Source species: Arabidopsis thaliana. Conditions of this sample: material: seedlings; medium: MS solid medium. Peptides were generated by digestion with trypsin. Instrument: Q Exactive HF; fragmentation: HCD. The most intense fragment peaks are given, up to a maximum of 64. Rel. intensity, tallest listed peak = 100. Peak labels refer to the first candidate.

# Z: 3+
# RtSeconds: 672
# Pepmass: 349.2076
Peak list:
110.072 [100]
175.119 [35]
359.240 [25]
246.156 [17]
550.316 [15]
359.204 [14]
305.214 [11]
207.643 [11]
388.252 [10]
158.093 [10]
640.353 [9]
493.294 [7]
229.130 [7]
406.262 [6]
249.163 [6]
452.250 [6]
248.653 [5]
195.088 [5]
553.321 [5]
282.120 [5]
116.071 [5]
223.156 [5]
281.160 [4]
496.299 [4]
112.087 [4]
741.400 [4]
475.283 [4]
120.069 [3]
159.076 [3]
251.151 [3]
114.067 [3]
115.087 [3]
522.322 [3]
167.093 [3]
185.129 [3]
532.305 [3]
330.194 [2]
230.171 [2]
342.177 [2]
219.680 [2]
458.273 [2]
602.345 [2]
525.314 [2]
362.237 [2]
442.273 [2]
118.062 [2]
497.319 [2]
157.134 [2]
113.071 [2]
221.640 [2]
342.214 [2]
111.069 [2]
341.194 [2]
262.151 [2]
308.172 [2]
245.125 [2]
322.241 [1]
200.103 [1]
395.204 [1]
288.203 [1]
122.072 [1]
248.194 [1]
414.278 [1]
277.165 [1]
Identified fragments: 110.072 -> immonium H; 112.087 -> immonium R-NH3; 157.134 -> internal IA-CO; 158.093 -> y1-NH3; 167.093 -> internal GH-CO; 175.119 -> y1; 185.129 -> internal IA; 195.088 -> internal GH; 223.156 -> internal HI-CO; 229.130 -> y2-NH3; 246.156 -> y2; 248.653 -> y4^2+; 251.151 -> internal HI; 277.165 -> y5^2+; 282.120 -> internal SGH; 305.214 -> whole tag; 308.172 -> internal GHI; 342.214 -> y3-NH3; 359.240 -> y3; 395.204 -> internal SGHI; 406.262 -> b1; 475.283 -> b2-H2O; 493.294 -> b2; 496.299 -> y4; 522.322 -> a3; 532.305 -> b3-H2O; 550.316 -> b3; 553.321 -> y5; 640.353 -> y6
Peptide matches:
1. (tmtpro)-TSGHIAR	0.99
Chemical formula: C38[13C]7H77N13[15N]2O13; Calculated mass: 1044.6001 Da; Precursor error: +0.8 ppm; Intensity explained: 73%; Cleavages seen: 6 of 6; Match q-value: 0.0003